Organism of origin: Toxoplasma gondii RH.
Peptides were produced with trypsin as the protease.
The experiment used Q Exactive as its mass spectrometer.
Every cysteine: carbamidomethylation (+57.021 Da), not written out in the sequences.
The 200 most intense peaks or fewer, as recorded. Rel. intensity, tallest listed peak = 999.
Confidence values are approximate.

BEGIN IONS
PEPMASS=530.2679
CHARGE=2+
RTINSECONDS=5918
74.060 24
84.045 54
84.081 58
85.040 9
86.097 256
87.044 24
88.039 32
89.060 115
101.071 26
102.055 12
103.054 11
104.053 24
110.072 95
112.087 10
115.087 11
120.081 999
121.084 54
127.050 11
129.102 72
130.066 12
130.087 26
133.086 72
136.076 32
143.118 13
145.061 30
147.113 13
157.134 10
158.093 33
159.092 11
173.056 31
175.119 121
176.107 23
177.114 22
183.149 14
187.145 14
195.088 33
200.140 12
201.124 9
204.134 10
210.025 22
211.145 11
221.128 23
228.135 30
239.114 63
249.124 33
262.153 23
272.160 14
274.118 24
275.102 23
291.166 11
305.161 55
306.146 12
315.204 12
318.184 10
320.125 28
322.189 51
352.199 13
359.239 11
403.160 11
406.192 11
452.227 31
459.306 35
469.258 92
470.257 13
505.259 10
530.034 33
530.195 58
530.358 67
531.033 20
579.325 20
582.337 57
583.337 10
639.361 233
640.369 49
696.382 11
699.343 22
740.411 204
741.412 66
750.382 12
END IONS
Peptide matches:
  DGFTGLFFR - near certain, 99%
Elemental formula: C51H70N12O13
Monoisotopic mass: 1058.5185 Da
Precursor mass error: +2.6 ppm
Intensity explained: 65%
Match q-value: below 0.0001
Ion assignments: y(1) at 175.119 | y(2) at 322.189 | y(3) at 469.258 | y(4) at 582.337 | y(5) at 639.361 | y(6) at 740.411 | b(2) at 173.056 | b(3) at 320.125 | y(1)-NH3 at 158.093 | y(2)-NH3 at 305.161 | y(3)-NH3 at 452.227 | b(4)-H2O at 403.160 | a(1) at 88.039 | a(2) at 145.061 | internal-FT-CO at 221.128 | internal-FT at 249.124 | internal-TGL at 272.160 | internal-GFT at 306.146 | internal-GLF at 318.184 | imm(T) at 74.060 | imm(L/I) at 86.097 | imm(R-NH3) at 112.087 | imm(F) at 120.081 | imm(F) isotope at 121.084 | y(3) isotope at 470.257 | y(4) isotope at 583.337 | y(5) isotope at 640.369 | y(6) isotope at 741.412